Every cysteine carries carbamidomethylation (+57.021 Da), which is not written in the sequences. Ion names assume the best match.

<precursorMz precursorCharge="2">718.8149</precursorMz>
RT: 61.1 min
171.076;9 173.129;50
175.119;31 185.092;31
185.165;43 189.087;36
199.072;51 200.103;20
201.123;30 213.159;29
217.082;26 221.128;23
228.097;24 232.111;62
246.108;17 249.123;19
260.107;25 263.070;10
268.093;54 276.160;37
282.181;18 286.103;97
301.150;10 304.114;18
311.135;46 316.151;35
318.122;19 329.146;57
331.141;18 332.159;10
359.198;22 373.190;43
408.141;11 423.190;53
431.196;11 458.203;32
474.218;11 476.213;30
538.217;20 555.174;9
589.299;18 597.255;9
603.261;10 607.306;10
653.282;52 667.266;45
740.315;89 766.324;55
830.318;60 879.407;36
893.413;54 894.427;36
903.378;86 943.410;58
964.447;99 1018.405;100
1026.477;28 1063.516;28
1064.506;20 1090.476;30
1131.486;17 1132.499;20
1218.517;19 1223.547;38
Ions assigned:
276.16	y2+ +KE
423.19	y3+ +M[+15.9949]
538.22	y4+ +D
667.27	y5+ +E
830.32	y6+ +Y
943.41	y7+ +L
1090.48	y8+ +F
246.11	b3+ +SGT
607.31	b6+ +TFL
474.22	y4-CH4SO+
603.26	y5-CH4SO+
766.32	y6-CH4SO+
879.41	y7-CH4SO+
1026.48	y8-CH4SO+
228.10	b3-H2O+
329.15	b4-H2O+
476.21	b5-H2O+
589.30	b6-H2O+
408.14	int(YED)
555.17	int(YEDM[+15.9949])
Top hit: SGTTFLYEDM[+15.9949]KE
Est. probability: 99%
Mass error: -1.7 ppm
Explained intensity: 28%
Bond coverage: 8 of 11
Observed mass: 1435.615 Da
Probably mixed in: DTSLDYSGNFCR (2+, m/z 717.80): y1+ 175.12, b2+ 217.08, b3+ 304.11, y5+ 653.28, y6+ 740.32, y7+ 903.38, y8+ 1018.41, y9+ 1131.49, y10+ 1218.52

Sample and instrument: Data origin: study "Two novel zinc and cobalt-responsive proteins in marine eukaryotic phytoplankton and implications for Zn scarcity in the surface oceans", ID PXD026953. Recorded for this sample: organism: Thalassiosira pseudonana; strain: CCMP1335; material: whole cells; treatment: cobalt added (no zinc); time: log phase; medium: EDTA-buffered trace metal seawater medium. The digestion used trypsin. These spectra were measured on Q Exactive.